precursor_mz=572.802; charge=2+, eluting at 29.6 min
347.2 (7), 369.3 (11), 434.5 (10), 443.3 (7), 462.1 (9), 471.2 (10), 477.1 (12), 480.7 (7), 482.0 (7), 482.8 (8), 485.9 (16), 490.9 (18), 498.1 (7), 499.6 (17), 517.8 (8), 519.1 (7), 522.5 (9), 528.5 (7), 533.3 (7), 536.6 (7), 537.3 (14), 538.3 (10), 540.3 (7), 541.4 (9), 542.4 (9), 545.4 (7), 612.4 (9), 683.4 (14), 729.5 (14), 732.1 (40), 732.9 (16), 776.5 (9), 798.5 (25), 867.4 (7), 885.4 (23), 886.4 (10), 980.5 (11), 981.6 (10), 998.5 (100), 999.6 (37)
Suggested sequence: VLRENADSLQ - very high
Formula: C47H81N15O18 | Theoretical neutral mass: 1143.5884 Da | Explained intensity: 50% | Bonds covered: 6 of 9 | Species: Homo sapiens | Measured neutral mass: 1143.589 Da | Termini: one end was not made by the enzyme | Order not shown by the fragments: V1-R3, E4-N5
Peaks accounted for:
347.2 y3
462.1 y4
533.3 y5
776.5 y7
369.3 b3
612.4 b5
683.4 b6
798.5 b7
885.4 b8
443.3 b8^2
998.5 b9
867.4 b8-H2O
980.5 b9-H2O
886.4 b8+i
999.6 b9+i

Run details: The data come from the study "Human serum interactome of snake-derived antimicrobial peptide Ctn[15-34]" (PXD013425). The biological material was derived from Homo sapiens. Sample conditions: material: serum; extract: affinity purification. Digestion was done with trypsin. Instrument used: LTQ Orbitrap Velos. Fragmentation used: CID. MS2 resolution: low (0.5 m/z tolerance).